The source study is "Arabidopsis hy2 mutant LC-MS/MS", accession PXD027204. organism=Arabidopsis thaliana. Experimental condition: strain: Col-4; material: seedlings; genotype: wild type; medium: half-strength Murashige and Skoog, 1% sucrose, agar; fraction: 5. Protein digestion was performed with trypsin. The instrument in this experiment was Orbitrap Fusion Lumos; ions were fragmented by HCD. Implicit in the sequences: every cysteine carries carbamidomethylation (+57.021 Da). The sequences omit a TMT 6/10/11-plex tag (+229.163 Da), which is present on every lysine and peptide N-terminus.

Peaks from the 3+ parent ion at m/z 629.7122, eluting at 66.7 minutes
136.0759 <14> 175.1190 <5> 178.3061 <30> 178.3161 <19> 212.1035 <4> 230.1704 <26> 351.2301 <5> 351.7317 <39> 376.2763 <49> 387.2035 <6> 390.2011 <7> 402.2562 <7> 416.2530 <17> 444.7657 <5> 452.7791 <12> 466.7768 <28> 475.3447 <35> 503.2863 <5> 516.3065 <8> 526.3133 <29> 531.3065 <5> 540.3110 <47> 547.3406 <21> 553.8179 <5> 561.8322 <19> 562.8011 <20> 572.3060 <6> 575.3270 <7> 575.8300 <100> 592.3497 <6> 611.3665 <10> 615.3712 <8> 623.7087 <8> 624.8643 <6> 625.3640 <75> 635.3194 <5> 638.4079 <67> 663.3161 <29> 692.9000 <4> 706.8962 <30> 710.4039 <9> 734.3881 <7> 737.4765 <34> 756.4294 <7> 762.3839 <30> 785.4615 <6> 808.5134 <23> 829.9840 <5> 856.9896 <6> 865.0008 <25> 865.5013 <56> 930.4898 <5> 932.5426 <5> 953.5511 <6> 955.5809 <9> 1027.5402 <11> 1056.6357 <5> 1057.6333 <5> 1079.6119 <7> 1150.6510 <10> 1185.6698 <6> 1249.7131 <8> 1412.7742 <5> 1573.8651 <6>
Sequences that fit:
1) KDETFAVYVK (near certain)
Modified residues: only the fixed ones
Chemical formula: C80[13C]12H146N15[15N]3O23
Share of listed intensity explained: 59%
Order not shown by the fragments: K1-D2
Fragment assignments:
575.8300 → b6²⁺
625.3640 → b7²⁺
638.4079 → y3
376.2763 → y1
540.3110 → b5²⁺
351.7317 → b2²⁺
475.3447 → y2
737.4765 → y4
706.8962 → b8²⁺
466.7768 → b4²⁺
230.1704 → whole tag
808.5134 → y5
416.2530 → b3²⁺
136.0759 → immonium Y
1150.6510 → b6
955.5809 → y6
623.7087 → p-H2O³⁺
1249.7131 → b7
756.4294 → b9²⁺
1079.6119 → b5
1185.6698 → y8
1412.7742 → b8
531.3065 → b5-H2O²⁺
932.5426 → b4
1057.6333 → y7+i
1056.6357 → y7
Probable second peptide in the scan: CLCVPPGYYGNK/3 at m/z 629.33, with b2 503.2863, y3 547.3406, b3 663.3161, y4 710.4039, b4 762.3839, y6 930.4898, y7 1027.5402